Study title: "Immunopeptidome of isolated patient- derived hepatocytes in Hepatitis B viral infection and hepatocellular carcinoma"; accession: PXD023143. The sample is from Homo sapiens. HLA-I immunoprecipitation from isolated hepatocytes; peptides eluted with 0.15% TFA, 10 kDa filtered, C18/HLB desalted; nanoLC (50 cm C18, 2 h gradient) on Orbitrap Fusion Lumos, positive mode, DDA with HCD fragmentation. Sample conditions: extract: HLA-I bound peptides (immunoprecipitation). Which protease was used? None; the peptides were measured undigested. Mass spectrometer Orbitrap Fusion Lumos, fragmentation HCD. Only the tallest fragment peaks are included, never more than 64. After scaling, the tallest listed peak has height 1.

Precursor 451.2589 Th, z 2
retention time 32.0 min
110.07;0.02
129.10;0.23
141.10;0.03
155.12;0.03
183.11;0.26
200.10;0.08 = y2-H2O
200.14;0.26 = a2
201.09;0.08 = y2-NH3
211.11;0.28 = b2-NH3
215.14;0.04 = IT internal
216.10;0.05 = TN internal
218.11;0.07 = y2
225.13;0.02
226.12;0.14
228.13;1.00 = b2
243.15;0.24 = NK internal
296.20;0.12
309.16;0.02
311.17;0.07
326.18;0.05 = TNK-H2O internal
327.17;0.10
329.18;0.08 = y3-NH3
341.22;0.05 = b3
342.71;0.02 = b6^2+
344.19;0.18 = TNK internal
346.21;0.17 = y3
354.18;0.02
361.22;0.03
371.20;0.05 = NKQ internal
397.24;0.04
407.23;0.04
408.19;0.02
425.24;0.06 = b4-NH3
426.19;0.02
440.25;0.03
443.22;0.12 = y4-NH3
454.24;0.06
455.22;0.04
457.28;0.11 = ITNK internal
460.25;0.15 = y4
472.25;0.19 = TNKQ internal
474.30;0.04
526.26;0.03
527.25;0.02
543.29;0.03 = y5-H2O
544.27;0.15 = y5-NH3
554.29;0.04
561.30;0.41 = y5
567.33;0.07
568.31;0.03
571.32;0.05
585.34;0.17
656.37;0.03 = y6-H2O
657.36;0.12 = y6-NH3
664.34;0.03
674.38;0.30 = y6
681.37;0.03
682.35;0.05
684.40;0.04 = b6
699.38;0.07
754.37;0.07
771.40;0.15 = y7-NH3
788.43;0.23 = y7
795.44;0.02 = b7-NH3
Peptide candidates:
1. LNITNKQA, 99%
Precursor mass error: +0.4 ppm
Matched intensity: 70%
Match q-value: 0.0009
Neutral mass: 900.503 Da